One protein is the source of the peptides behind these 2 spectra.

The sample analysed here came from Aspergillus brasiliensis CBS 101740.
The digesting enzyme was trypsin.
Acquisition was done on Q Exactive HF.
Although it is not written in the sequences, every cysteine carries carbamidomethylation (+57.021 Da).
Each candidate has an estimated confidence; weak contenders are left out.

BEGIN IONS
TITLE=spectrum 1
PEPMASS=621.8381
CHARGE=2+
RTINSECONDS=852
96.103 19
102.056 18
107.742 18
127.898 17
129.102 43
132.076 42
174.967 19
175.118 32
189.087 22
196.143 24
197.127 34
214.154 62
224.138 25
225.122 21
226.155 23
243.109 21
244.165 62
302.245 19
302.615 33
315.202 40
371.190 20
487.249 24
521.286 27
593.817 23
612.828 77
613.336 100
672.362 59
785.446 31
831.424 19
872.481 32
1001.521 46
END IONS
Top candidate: QLESLGKGDAPK
Est. probability: 0.99
Other candidates: none
Peaks accounted for:
244.165 y2+
315.202 y3+
487.249 y5+
672.362 y7+
785.446 y8+
872.481 y9+
1001.521 y10+
371.190 b3+
129.102 y1-H2O+
226.155 y2-H2O+
224.138 b2-H2O+
225.122 b2-NH3+
214.154 a2+
612.828 prec-H2O++
102.056 immonium E
613.336 prec-H2O++ M+1

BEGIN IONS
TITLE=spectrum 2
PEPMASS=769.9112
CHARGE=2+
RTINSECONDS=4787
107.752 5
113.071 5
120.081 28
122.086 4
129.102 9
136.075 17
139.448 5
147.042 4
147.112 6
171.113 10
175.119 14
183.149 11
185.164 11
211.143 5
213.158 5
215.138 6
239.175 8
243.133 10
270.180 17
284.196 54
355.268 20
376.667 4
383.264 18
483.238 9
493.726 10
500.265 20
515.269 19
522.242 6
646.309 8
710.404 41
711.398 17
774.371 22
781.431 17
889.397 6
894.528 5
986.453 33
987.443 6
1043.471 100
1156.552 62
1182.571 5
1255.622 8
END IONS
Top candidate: LGLVIGPDQMPWGR
Est. probability: 0.99
Other candidates: none
Peaks accounted for:
175.119 y1+
515.269 y4+
646.309 y5+
774.371 y6+
889.397 y7+
986.453 y8+
493.726 y8++
1043.471 y9+
522.242 y9++
1156.552 y10+
1255.622 y11+
171.113 b2+
284.196 b3+
383.264 b4+
355.268 a4+
185.164 internal LV-CO
213.158 internal LV
270.180 internal GLV

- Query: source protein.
  DUF6987 domain-containing protein (ASPBRDRAFT_130294, A0A1L9UDQ2).

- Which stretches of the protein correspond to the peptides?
  QLESLGKGDAPK (10-21), LGLVIGPDQMPWGR (474-487).

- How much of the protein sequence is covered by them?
  They cover 3% of the protein, 26 of its 1026 residues.